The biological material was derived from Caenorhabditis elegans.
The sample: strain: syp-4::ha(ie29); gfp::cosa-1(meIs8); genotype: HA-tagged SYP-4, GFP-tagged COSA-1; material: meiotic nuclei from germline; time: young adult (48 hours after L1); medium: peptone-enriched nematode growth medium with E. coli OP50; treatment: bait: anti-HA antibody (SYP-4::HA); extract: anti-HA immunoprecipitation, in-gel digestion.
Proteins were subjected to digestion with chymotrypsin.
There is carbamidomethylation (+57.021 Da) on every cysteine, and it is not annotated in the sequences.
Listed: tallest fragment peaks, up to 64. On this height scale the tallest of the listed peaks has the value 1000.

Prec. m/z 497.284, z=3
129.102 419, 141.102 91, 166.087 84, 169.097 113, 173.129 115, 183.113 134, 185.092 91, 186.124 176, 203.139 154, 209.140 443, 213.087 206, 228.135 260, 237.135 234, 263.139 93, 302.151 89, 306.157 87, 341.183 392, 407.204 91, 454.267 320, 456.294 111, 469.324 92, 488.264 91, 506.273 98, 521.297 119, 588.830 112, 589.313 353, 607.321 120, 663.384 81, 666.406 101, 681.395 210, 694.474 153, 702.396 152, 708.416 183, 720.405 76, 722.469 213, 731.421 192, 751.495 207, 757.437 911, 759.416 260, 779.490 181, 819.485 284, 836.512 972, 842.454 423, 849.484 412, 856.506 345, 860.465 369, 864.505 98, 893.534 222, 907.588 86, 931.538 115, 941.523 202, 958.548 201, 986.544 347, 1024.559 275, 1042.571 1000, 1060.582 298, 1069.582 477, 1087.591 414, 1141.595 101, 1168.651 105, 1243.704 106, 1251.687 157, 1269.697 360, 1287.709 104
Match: AGVPDKIPAHTVTLA
Probability: 0.90
Other contenders: none in contention
Modified residues: none; Chemical formula: C67H112N18O20; Explained intensity: 21%; Bond coverage: 6 of 14; Protein: Probable 3-ketoacyl-CoA thiolase (hadb-1, P34255); Taxon: Caenorhabditis elegans; Observed mass: 1488.830 Da; Termini: one end was not made by the enzyme; Residues the ladder does not order: A1-V3, P4-I7, P8-A9, V12-T13, L14-A15
Fragment ions:
203.139,y2
228.135,b3
663.384,b7-18
681.395,b7
849.484,b9
958.548,a10
986.544,b10
1069.582,b11-18
1087.591,b11
1168.651,b12-18
1269.697,b13-18
1287.709,b13